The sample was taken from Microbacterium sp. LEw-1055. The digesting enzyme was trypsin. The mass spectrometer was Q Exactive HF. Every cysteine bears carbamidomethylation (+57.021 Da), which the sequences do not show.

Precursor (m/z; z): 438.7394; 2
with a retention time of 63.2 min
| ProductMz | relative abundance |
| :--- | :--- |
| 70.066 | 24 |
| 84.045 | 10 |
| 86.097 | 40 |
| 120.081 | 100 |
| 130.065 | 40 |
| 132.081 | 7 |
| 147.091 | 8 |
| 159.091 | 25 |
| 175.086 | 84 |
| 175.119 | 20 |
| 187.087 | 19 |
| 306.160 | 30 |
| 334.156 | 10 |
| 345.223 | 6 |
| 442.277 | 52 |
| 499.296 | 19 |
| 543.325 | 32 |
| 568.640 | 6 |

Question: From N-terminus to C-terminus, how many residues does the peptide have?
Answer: Length: 7 residues.

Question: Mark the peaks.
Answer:
175.119,y1
345.223,y3
442.277,y4
543.325,y5
334.156,b2
306.160,a2
70.066,P immonium
86.097,L/I immonium
120.081,F immonium
159.091,W immonium

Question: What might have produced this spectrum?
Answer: FWTPGIR
Posterior probability: 98%

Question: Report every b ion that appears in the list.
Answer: b2.